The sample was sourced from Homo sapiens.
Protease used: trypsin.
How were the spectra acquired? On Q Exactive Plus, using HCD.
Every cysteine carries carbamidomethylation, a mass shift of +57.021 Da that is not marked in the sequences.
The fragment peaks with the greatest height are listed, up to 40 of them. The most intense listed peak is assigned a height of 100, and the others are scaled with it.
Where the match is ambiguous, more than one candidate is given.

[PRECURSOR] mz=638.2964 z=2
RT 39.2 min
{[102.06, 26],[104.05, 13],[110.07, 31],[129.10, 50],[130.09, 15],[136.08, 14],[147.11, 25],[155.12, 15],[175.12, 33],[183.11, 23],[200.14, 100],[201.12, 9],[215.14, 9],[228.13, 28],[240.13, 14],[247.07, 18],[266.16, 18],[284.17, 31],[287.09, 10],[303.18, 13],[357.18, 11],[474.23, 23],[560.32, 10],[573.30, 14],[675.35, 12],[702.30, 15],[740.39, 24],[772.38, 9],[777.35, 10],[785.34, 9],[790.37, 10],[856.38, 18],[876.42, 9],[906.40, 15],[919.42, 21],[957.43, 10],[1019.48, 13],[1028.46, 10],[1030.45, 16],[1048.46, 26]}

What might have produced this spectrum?
NLEEDDYLHK
Probability correct: 0.99

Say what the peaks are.
147.11 (y1), 284.17 (y2), 560.32 (y4), 675.35 (y5), 790.37 (y6), 919.42 (y7), 1048.46 (y8), 228.13 (b2), 357.18 (b3), 129.10 (y1-H2O), 130.09 (y1-NH3), 266.16 (y2-H2O), 1030.45 (y8-H2O), 200.14 (a2), 102.06 (imm E), 110.07 (imm H), 136.08 (imm Y)

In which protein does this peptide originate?
STEAP1 protein (STEAP1, Q9UHE8), residues 21 to 30.

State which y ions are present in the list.
y1, y2, y4, y5, y6, y7 and y8.

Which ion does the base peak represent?
You are looking at a2 at m/z 200.14, which corresponds to the first 2 residues (NL), charge 1+, minus CO.